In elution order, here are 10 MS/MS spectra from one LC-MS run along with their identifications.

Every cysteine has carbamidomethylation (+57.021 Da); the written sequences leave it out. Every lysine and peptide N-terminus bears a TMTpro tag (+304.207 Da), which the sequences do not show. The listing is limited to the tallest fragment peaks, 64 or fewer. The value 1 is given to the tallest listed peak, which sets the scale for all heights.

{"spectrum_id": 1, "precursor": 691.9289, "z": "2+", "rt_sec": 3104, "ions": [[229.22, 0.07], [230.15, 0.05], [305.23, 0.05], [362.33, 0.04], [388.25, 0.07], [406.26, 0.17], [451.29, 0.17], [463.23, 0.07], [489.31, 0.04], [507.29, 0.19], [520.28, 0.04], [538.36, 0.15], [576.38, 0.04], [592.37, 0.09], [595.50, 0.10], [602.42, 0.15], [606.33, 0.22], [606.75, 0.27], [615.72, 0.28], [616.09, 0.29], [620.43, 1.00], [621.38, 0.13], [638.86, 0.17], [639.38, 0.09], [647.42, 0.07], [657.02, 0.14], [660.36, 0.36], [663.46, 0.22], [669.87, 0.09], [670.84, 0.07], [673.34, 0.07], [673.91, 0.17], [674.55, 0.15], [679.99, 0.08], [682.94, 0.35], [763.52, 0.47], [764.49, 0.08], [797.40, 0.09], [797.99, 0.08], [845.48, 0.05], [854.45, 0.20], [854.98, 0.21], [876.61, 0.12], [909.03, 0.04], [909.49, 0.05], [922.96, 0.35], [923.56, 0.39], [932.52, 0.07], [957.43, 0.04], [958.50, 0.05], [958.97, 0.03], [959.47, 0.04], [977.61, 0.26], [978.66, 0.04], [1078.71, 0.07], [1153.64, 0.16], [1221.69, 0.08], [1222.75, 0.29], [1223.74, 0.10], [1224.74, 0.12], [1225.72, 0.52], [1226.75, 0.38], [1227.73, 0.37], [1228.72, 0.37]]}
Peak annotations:
- 451.29: y1
- 538.36: y2
- 595.50: y3
- 763.52: y5
- 876.61: y6
- 977.61: y7
- 406.26: b1
- 507.29: b2
- 620.43: b3
- 845.48: b6
- 932.52: b7
- 520.28: y2-H2O
- 602.42: b3-H2O
- 673.34: b4-H2O
- 592.37: a3
- 663.46: a4
- 682.94: p-H2O^2
- 621.38: b3 13C
- 764.49: y5 13C
- 978.66: y7 13C
Leading candidate: TTLAPGSK
Probability: 99%
Close rivals: none close
Modifications: only the fixed ones
Elemental formula: C49[13C]14H109N11[15N]4O18
Calculated mass: 1381.8426 Da
Residues whose order the peaks leave open: A4-P5

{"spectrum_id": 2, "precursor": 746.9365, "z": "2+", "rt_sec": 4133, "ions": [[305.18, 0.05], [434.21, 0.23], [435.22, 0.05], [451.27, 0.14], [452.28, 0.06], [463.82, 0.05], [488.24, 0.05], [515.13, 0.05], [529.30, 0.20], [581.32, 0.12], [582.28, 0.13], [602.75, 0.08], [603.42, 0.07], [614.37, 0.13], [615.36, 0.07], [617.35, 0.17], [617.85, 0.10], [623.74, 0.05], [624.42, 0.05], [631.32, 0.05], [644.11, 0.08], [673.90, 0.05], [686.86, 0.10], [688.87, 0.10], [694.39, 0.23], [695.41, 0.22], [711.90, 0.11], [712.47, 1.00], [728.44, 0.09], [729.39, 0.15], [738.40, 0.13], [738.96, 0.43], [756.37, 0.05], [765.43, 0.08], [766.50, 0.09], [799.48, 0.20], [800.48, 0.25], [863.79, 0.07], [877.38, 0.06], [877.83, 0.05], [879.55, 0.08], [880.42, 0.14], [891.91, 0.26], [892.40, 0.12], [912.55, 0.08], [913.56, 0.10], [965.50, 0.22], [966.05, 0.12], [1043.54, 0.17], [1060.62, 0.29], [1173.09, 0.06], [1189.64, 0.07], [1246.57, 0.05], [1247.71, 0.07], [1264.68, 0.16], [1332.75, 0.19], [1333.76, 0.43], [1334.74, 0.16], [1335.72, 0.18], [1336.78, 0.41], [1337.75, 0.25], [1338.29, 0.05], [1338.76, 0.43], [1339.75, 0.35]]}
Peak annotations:
- 451.27: y1
- 614.37: y2
- 728.44: y3
- 799.48: y4
- 912.55: y5
- 434.21: b1
- 581.32: b2
- 694.39: b3
- 765.43: b4
- 879.55: b5
- 435.22: b1 13C
Leading candidate: EFIANYK
Probability: 90%
Close rivals: none close
Modifications: only the fixed ones
Elemental formula: C58[13C]14H111N11[15N]4O18
Calculated mass: 1491.8583 Da
Protein's organism: Streptomyces formicae
Residues whose order the peaks leave open: none

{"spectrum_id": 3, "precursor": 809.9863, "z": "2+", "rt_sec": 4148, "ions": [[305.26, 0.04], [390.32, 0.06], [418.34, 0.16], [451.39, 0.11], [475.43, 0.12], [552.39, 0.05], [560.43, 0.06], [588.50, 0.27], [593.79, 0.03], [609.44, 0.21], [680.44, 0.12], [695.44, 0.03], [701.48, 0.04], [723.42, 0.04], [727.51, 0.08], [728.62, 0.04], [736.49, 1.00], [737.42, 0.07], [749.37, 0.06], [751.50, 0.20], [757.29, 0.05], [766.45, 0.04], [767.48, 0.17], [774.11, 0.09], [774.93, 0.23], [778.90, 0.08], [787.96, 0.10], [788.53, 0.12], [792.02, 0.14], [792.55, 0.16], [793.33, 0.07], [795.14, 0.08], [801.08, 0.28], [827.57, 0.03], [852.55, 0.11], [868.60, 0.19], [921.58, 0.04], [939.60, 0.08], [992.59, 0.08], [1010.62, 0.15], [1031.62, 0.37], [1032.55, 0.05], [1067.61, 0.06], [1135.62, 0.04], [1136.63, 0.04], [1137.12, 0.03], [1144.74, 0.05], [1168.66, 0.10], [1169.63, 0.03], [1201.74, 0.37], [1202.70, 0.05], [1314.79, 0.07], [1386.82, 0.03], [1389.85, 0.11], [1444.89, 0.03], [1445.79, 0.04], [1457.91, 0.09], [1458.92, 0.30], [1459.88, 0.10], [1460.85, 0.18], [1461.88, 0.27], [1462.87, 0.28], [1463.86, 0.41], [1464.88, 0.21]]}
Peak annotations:
- 451.39: y1
- 552.39: y2
- 609.44: y3
- 680.44: y4
- 767.48: y5
- 868.60: y6
- 1031.62: y7
- 1144.74: y8
- 1201.74: y9
- 418.34: b1
- 475.43: b2
- 588.50: b3
- 751.50: b4
- 852.55: b5
- 939.60: b6
- 1010.62: b7
- 1067.61: b8
- 1168.66: b9
- 921.58: b6-H2O
- 992.59: b7-H2O
- 390.32: a1
- 560.43: a3
- 801.08: p-H2O^2
- 1032.55: y7 13C
- 1169.63: b9 13C
- 1202.70: y9 13C
Leading candidate: LGIYTSAGTK
Probability: 99%
Close rivals: none close
Modifications: only the fixed ones
Elemental formula: C61[13C]14H125N13[15N]4O21
Calculated mass: 1617.9587 Da
Protein's organism: Streptomyces formicae
Residues whose order the peaks leave open: none

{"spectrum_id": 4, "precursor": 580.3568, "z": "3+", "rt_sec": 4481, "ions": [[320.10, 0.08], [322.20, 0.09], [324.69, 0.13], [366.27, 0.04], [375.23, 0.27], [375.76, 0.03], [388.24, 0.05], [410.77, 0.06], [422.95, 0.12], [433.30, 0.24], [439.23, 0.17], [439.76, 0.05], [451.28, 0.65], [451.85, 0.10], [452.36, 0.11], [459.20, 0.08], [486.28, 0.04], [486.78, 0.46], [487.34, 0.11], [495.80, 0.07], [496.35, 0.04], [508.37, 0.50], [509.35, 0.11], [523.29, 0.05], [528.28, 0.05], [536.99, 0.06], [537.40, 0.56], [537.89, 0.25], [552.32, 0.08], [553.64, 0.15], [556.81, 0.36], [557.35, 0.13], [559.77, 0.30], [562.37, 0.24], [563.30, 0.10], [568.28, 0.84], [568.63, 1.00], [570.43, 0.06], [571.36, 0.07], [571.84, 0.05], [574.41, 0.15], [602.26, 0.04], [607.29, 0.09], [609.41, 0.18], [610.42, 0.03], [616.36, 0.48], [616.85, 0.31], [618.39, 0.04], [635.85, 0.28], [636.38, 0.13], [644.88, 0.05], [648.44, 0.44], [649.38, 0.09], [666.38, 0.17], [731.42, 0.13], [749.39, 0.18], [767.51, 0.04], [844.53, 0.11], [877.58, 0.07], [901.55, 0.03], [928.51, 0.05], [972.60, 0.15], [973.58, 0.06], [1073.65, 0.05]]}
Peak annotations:
- 451.28: y1
- 508.37: y2
- 609.41: y3
- 666.38: y4
- 767.51: y5
- 618.39: b3
- 731.42: b4
- 844.53: b5
- 422.95: b5^2
- 901.55: b6
- 972.60: b7
- 486.78: b7^2
- 1073.65: b8
- 537.40: b8^2
- 616.36: b10^2
- 644.88: b11^2
- 433.30: y1-H2O
- 749.39: y5-H2O
- 410.77: y6-H2O^2
- 439.23: y7-H2O^2
- 495.80: y8-H2O^2
- 552.32: y9-H2O^2
- 528.28: b8-H2O^2
- 556.81: b9-H2O^2
- 635.85: b11-H2O^2
- 574.41: p-H2O^3
- 509.35: y2 13C
- 610.42: y3 13C
- 973.58: b7 13C
Leading candidate: DVVLLGATGTGK
Probability: 99%
Close rivals: none close
Modifications: only the fixed ones
Elemental formula: C65[13C]14H137N15[15N]4O23
Calculated mass: 1738.0486 Da
Protein's organism: Streptomyces formicae
Residues whose order the peaks leave open: D1-V3

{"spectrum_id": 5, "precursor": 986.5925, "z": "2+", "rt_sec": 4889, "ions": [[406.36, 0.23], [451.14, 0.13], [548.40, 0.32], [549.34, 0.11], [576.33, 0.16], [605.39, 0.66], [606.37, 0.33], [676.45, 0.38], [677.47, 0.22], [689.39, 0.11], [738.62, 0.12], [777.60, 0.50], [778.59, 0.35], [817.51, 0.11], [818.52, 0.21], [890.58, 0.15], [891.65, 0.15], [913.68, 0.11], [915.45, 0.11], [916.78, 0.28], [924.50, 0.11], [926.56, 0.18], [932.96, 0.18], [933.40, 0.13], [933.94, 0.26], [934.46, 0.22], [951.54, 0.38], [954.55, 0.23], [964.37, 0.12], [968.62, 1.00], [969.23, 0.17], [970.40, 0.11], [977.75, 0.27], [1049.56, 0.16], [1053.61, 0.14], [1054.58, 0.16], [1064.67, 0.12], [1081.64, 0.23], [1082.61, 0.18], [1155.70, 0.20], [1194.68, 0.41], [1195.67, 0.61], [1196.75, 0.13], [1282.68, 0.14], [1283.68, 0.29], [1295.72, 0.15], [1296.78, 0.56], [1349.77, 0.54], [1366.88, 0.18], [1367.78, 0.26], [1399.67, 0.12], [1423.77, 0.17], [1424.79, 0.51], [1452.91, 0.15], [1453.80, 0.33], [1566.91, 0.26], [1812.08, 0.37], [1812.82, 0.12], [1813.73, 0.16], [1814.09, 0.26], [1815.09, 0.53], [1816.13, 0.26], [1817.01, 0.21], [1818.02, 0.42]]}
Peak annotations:
- 605.39: y3
- 676.45: y4
- 777.60: y5
- 890.58: y6
- 1053.61: y7
- 1282.68: y9
- 1452.91: y11
- 406.36: b1
- 576.33: b3
- 689.39: b4
- 817.51: b5
- 1081.64: b7
- 1194.68: b8
- 1295.72: b9
- 1366.88: b10
- 1423.77: b11
- 1064.67: b7-NH3
- 1349.77: b10-NH3
- 548.40: y2 or a3
- 606.37: y3 13C
- 677.47: y4 13C
- 1082.61: b7 13C
Leading candidate: TLGLQTYLTAGPK selected as M+1
Probability: 90%
Close rivals: none close
Modifications: only the fixed ones
Elemental formula: C78[13C]14H153N17[15N]4O25
Calculated mass: 1970.1698 Da
Residues whose order the peaks leave open: P12-K13

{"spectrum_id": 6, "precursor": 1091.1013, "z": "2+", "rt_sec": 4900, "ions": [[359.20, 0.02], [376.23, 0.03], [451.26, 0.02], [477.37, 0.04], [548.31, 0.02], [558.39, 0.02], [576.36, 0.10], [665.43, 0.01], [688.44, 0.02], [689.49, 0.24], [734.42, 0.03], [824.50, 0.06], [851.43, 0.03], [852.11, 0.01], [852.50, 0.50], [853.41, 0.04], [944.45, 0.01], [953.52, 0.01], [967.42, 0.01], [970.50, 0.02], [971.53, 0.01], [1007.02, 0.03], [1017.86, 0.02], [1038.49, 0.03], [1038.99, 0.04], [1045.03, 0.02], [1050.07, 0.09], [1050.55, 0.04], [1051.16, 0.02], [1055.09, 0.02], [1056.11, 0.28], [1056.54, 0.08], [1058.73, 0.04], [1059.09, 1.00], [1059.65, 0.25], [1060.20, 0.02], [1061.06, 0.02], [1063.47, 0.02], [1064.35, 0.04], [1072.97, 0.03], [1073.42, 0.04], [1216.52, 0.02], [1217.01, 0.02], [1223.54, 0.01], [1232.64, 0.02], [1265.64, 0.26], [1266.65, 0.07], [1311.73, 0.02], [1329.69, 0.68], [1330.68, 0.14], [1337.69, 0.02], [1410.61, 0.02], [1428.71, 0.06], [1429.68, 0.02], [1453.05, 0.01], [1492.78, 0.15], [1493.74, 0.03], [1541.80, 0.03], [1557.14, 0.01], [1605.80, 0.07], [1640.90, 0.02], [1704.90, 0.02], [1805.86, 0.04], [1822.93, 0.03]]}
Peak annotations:
- 359.20: y3
- 1232.64: y12
- 1329.69: y13
- 1492.78: y14
- 1605.80: y15
- 1805.86: y17
- 376.23: b1
- 477.37: b2
- 576.36: b3
- 689.49: b4
- 852.50: b5
- 1822.93: b15
- 558.39: b3-H2O
- 824.50: a5
- 1337.69: a10
- 853.41: b5 13C
- 1330.68: y13 13C
- 1493.74: y14 13C
Leading candidate: ATVLYPPTM[+15.9949]AASAIDLAR
Probability: 90%
Close rivals: none close
Modifications: oxidation on M9
Elemental formula: C91[13C]7H162N22[15N]2O29S
Calculated mass: 2180.1836 Da
Residues whose order the peaks leave open: P7-D15, L16-R18

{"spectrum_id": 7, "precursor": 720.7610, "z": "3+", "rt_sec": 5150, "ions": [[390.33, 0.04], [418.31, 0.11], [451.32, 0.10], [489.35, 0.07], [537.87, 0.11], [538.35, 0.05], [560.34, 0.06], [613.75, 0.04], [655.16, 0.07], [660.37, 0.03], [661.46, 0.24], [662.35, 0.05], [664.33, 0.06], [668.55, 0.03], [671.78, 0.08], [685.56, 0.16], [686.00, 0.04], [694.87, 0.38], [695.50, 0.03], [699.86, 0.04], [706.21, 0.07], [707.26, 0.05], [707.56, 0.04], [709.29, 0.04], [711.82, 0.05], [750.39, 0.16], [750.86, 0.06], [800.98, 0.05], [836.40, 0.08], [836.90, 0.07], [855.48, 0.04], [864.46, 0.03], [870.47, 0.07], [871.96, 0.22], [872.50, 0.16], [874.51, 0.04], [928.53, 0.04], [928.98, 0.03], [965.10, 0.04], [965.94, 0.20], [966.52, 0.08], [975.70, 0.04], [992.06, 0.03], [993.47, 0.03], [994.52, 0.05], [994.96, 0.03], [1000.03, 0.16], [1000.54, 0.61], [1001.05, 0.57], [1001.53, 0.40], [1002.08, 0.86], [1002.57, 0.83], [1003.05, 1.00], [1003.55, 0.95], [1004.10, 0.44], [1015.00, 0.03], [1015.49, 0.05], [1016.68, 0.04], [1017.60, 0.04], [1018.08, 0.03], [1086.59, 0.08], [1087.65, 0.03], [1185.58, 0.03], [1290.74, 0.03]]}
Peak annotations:
- 451.32: y1
- 661.46: y3
- 874.51: y5
- 975.70: y6
- 537.87: y7^2
- 1290.74: y9
- 800.98: y11^2
- 836.40: y12^2
- 871.96: y13^2
- 418.31: b1
- 489.35: b2
- 560.34: b3
- 707.56: b4
- 870.47: b5
- 1086.59: b7
- 1185.58: b8
- 750.39: b11^2
- 855.48: b13^2
- 390.33: a1
- 662.35: y3 13C
- 1087.65: b7 13C
Leading candidate: LAAFYSEVTGRPIK
Probability: 90%
Close rivals: none close
Modifications: only the fixed ones
Elemental formula: C88[13C]14H164N20[15N]4O26
Calculated mass: 2159.2600 Da
Protein's organism: Streptomyces formicae
Residues whose order the peaks leave open: S6-E7, G10-R11, P12-I13

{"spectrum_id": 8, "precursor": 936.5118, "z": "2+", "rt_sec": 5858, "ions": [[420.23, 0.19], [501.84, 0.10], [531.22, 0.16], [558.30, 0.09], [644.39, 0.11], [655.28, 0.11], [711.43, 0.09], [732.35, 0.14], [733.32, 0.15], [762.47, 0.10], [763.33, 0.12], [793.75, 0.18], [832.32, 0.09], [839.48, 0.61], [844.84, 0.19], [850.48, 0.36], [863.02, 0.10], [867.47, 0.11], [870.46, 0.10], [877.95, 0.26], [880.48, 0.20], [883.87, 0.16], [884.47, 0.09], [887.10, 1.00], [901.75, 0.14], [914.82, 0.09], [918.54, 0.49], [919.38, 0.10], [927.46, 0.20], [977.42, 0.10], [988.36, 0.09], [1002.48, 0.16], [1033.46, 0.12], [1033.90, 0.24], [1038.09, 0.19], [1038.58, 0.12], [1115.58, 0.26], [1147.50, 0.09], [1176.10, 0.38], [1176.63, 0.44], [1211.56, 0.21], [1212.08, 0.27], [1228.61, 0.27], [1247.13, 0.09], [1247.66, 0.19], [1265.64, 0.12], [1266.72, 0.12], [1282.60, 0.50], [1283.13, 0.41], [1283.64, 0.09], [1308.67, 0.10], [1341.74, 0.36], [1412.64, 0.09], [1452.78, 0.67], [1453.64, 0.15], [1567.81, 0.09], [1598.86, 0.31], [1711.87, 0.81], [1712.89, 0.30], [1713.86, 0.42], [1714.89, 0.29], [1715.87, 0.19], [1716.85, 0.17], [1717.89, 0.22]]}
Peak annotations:
- 531.22: y5
- 644.39: y6
- 870.46: y8
- 1308.67: y11
- 1452.78: y13
- 420.23: b1
- 711.43: b4
- 839.48: b5
- 1002.48: b6
- 1115.58: b7
- 1228.61: b8
- 1341.74: b9
- 1412.64: b10
- 1598.86: b12
- 877.95: b13^2
- 1211.56: b8-NH3
- 927.46: p-H2O^2
- 1453.64: y13 13C
Leading candidate: DGSFQYLLIAADRV
Probability: 99%
Close rivals: none close
Modifications: only the fixed ones
Elemental formula: C79[13C]7H135N19[15N]2O25
Calculated mass: 1871.0114 Da
Protein's organism: Streptomyces formicae
Residues whose order the peaks leave open: G2-S3, A11-D12

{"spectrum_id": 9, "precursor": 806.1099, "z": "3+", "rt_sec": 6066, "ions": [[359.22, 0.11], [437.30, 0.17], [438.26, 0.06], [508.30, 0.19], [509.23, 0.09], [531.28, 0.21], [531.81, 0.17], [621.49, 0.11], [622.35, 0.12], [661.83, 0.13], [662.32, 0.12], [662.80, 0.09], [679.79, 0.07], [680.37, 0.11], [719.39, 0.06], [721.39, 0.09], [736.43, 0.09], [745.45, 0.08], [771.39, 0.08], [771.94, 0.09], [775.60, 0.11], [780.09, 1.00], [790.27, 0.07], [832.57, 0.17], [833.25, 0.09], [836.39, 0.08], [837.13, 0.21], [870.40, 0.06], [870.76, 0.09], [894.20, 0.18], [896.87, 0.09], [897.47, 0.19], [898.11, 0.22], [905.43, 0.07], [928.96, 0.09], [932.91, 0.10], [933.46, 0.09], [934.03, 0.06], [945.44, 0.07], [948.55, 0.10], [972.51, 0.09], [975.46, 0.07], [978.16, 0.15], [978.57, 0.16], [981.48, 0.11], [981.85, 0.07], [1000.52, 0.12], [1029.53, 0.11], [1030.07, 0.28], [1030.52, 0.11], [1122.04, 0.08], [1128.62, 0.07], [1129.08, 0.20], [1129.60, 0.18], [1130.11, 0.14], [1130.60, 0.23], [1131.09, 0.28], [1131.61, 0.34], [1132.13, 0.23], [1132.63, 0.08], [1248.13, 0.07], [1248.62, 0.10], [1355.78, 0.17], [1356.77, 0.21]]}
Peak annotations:
- 359.22: y3
- 745.45: y7
- 945.44: y9
- 1355.78: y13
- 790.27: b4
- 531.28: b6^2
- 680.37: b9^2
- 771.94: b11^2
- 836.39: b12^2
- 928.96: b14^2
- 972.51: b15^2
- 1029.53: b16^2
- 1122.04: b18^2
Leading candidate: LWSVRDPAEIAEIASDLAR
Probability: 99%
Close rivals: none close
Modifications: only the fixed ones
Elemental formula: C101[13C]7H175N27[15N]2O33
Calculated mass: 2415.3083 Da
Protein's organism: Streptomyces formicae
Residues whose order the peaks leave open: L1-V4, R5-D6, P7-E9, I13-A14, L17-A18

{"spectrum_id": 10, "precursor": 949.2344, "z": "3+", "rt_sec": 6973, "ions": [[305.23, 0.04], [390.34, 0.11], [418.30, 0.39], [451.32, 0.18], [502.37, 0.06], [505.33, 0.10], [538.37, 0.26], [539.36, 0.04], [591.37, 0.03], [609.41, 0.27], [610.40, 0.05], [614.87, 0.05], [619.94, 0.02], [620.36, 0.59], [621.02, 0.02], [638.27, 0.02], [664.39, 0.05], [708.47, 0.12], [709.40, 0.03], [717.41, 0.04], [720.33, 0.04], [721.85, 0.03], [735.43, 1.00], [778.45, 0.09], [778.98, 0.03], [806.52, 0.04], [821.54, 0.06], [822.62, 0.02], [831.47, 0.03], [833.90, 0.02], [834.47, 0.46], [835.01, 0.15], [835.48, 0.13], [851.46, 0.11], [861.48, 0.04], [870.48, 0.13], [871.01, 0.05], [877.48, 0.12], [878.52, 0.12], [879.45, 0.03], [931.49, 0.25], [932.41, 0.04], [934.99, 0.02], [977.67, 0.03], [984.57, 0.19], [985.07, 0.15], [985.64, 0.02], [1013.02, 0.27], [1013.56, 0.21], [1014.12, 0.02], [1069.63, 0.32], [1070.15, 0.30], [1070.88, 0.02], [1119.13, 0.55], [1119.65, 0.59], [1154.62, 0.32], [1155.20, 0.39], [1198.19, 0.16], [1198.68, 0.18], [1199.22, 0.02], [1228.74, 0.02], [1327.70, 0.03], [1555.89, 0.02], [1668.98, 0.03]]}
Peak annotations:
- 451.32: y1
- 538.37: y2
- 609.41: y3
- 305.23: y3^2
- 708.47: y4
- 821.54: y5
- 878.52: y6
- 977.67: y7
- 831.47: b5
- 1228.74: b9
- 1327.70: b10
- 721.85: b11^2
- 1555.89: b12
- 778.45: b12^2
- 1668.98: b13
- 835.01: b13^2
- 870.48: b14^2
- 1013.02: b17^2
- 1069.63: b18^2
- 1119.65: b19^2
- 1154.62: b20^2
- 1198.68: b21^2
- 591.37: y3-H2O
- 984.57: b16^2 or b7-NH3
- 539.36: y2 13C
- 610.40: y3 13C
- 709.40: y4 13C
- 822.62: y5 13C
- 879.45: y6 13C
Leading candidate: VQVAELGQVVDLLAEVGLVASK
Probability: 90%
Close rivals: none close
Modifications: only the fixed ones
Elemental formula: C116[13C]14H223N27[15N]4O38
Calculated mass: 2844.6821 Da
Protein's organism: Streptomyces formicae
Residues whose order the peaks leave open: V1-E5, L6-V9

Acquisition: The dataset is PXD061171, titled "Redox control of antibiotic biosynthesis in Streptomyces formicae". The origin of the sample is Streptomyces formicae. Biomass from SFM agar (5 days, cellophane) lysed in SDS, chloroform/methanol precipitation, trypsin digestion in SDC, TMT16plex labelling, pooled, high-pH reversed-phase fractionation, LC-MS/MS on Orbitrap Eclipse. Recorded for this sample: material: whole-cell biomass; medium: SFM agar; time: 5 days growth. The digest was prepared with trypsin. Fragmentation by CID; spectra measured on Orbitrap Eclipse. Fragment masses are of low resolution, good to about 0.5 m/z.